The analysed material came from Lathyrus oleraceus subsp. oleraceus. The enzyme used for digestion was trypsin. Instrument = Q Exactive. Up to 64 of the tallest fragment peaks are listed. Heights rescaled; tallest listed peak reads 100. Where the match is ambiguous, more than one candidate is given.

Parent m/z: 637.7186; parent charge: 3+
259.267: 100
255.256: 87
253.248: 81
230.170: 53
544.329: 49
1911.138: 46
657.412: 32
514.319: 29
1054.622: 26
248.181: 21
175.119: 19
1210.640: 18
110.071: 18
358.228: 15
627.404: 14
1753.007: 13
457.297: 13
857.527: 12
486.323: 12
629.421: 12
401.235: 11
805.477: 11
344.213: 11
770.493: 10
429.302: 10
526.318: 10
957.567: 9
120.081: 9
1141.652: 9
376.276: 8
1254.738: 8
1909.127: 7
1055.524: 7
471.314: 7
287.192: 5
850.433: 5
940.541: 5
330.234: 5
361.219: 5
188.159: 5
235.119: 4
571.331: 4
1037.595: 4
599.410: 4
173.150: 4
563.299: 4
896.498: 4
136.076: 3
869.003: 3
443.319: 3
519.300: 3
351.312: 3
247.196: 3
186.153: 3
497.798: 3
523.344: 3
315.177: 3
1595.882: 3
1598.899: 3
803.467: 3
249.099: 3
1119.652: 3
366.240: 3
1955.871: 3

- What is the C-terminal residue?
  Residue: arginine (R).

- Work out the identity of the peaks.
  y1 = 175.119; y4(2+) = 366.240; y6 = 957.567; y7 = 1054.622; y8 = 1141.652; y8(2+) = 571.331; y9 = 1254.738; b1 = 287.192; b2 = 344.213; b3 = 457.297; b4 = 544.329; b5 = 657.412; b6 = 770.493; b7 = 857.527; y6-NH3 = 940.541; y7-NH3 = 1037.595; y7-NH3(2+) = 519.300; b4-H2O = 526.318; a3 = 429.302; a5 = 629.421; precursor = 1911.138; whole tag = 230.170

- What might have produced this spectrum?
  [TMT6plex]-GGLSIISPPEK[TMT6plex]QAR
Conf.: high

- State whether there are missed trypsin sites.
  The missed-cleavage count is 1, with no cut after K11.

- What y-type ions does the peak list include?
  y1, y4, y6, y7, y8 and y9.

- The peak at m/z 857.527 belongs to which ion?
  m/z 857.527 is due to b7, that is, the first 7 residues (GGLSIIS), charge 1+.

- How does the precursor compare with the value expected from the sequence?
  The calculated m/z comes out at 637.7191, for an error of -0.8 ppm.